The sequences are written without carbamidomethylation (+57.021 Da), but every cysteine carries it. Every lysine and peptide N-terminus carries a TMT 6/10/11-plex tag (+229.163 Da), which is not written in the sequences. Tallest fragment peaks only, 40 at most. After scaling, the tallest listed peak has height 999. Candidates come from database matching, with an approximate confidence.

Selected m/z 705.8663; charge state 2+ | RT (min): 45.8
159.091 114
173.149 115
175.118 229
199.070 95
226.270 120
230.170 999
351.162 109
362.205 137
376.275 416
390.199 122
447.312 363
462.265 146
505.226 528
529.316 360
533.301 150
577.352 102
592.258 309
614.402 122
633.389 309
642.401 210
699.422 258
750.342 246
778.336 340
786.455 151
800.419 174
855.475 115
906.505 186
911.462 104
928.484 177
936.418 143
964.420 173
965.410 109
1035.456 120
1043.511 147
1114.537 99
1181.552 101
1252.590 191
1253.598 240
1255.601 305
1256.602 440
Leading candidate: CDSWWAK
Certainty: 0.99
Chemical formula: C59[13C]8H97N13[15N]2O16S | Monoisotopic mass: 1409.7168 Da | Share of listed intensity explained: 51% | Measured neutral mass: 1409.718 Da | Order not shown by the fragments: none
Peak annotations:
m/z 159.091: Imm-W
m/z 230.170: tag ion
m/z 362.205: a1
m/z 376.275: y1
m/z 390.199: b1
m/z 447.312: y2
m/z 505.226: b2
m/z 592.258: b3
m/z 633.389: y3
m/z 750.342: a4
m/z 778.336: b4
m/z 906.505: y5
m/z 936.418: a5
m/z 964.420: b5
m/z 1035.456: b6

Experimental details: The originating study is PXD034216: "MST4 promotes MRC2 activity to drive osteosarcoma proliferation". The sample derives from Homo sapiens. Recorded for this sample: strain: SaOS-2; material: osteosarcoma cells; tmt mix: MST4 overexpression and empty vector control, three replicates each. Proteins were subjected to digestion with trypsin. Note that the data were acquired on Orbitrap Fusion with HCD fragmentation.